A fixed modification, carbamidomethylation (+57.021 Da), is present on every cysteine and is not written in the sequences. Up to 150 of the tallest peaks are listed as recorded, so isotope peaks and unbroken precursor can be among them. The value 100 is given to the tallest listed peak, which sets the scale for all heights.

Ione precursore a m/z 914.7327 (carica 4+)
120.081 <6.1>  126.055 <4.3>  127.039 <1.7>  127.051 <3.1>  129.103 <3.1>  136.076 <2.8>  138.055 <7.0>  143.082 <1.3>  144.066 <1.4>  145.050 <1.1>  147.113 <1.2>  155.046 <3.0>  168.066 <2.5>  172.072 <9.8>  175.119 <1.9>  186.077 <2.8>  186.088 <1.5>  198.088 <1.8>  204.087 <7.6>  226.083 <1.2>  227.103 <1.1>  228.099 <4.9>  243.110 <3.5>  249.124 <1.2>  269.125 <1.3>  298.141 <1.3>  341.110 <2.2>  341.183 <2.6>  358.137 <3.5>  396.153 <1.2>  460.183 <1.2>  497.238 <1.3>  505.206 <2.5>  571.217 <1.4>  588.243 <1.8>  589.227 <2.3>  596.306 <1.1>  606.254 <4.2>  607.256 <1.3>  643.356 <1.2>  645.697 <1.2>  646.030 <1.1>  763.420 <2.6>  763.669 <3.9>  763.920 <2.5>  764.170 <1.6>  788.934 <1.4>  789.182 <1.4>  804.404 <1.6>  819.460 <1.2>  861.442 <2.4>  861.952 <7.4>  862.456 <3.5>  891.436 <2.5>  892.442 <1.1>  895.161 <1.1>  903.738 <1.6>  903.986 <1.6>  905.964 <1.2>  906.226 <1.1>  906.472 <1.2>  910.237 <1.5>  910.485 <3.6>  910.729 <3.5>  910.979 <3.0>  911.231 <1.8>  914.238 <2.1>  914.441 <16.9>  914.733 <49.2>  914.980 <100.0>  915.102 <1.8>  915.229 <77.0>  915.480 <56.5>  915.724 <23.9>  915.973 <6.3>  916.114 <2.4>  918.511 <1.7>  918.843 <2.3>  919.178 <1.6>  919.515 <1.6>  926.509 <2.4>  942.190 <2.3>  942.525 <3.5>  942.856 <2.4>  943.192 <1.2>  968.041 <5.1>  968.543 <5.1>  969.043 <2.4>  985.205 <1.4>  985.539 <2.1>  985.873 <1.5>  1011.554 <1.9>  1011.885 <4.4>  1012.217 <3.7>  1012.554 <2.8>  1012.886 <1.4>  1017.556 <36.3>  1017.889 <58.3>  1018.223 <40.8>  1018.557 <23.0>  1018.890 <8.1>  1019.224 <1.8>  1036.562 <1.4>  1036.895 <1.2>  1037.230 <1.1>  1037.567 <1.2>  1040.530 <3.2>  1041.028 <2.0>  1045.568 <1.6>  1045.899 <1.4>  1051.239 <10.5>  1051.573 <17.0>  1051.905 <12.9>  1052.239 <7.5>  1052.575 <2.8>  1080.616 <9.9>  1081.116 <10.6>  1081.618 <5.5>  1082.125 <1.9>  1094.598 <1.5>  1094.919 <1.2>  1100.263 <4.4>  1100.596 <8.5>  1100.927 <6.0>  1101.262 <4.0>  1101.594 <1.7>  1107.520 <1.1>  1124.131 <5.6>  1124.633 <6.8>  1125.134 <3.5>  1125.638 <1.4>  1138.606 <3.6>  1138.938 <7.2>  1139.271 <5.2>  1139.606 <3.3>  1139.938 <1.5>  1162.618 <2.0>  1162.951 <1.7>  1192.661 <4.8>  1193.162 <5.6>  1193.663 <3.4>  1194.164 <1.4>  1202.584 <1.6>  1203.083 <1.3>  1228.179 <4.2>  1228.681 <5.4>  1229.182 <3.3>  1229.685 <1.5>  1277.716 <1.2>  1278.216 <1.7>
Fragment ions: 175.119 y1, 1036.562 y9, 1192.661 y10, 968.041 y17^2+, 645.697 y17^3+, 1080.616 y19^2+, 1124.131 y20^2+, 1228.179 y22^2+, 1277.716 y23^2+, 918.511 y25^3+, 942.190 y26^3+, 985.205 y27^3+, 1017.556 y28^3+, 1051.239 y29^3+, 1100.263 y30^3+, 1138.606 y31^3+, 172.072 b2, 243.110 b3, 358.137 b4, 505.206 b5, 606.254 b6, 155.046 b2-NH3, 226.083 b3-NH3, 341.110 b4-NH3, 588.243 b6-H2O, 589.227 b6-NH3, 914.733 prec^4+, 143.082 int AA, 186.088 int NA, 227.103 int PE, 249.124 int FT, 298.141 int PEA, 497.238 int PEAAQ, 596.306 int PEAAQV, 120.081 imm(F), 607.256 b6 isotope, 646.030 y17^3+ isotope, 914.980 prec^4+ isotope, 915.229 prec^4+ 2nd isotope, 915.480 prec^4+ 3rd isotope, 918.843 y25^3+ isotope, 919.178 y25^3+ 2nd isotope, 919.515 y25^3+ 3rd isotope, 942.525 y26^3+ isotope, 942.856 y26^3+ 2nd isotope, 943.192 y26^3+ 3rd isotope, 968.543 y17^2+ isotope, 969.043 y17^2+ 2nd isotope, 985.539 y27^3+ isotope, 985.873 y27^3+ 2nd isotope, 1017.889 y28^3+ isotope, 1018.223 y28^3+ 2nd isotope, 1018.557 y28^3+ 3rd isotope, 1037.567 y9 isotope, 1051.573 y29^3+ isotope, 1051.905 y29^3+ 2nd isotope, 1052.239 y29^3+ 3rd isotope, 1081.116 y19^2+ isotope, 1081.618 y19^2+ 2nd isotope, 1082.125 y19^2+ 3rd isotope, 1100.596 y30^3+ isotope, 1100.927 y30^3+ 2nd isotope, 1101.262 y30^3+ 3rd isotope, 1124.633 y20^2+ isotope, 1125.134 y20^2+ 2nd isotope, 1125.638 y20^2+ 3rd isotope, 1138.938 y31^3+ isotope, 1139.271 y31^3+ 2nd isotope, 1139.606 y31^3+ 3rd isotope, 1193.663 y10 isotope, 1228.681 y22^2+ isotope, 1229.182 y22^2+ 2nd isotope, 1229.685 y22^2+ 3rd isotope, 1278.216 y23^2+ isotope
Interpretation: GNADFTPEAAQVAHSPKPPAHINLRPSPNIQQPR
Match probability: 99%
Other candidates: none
Monoisotopic mass: 3654.8768 Da
Matched intensity: 76%
Source protein: Death-related protein (100216503, B8XWD7)
Stretches of unproven order: G1-N2, A10-Q11, A13-H14, P16-K17, P18-L24, P26-P33

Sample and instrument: Sample source (organism): Bombyx mori. The sample: extract: HILIC glycopeptide enrichment, trypsin in-solution digest. Digestion protease: trypsin. The instrument was Q Exactive HF, and the fragmentation method was HCD.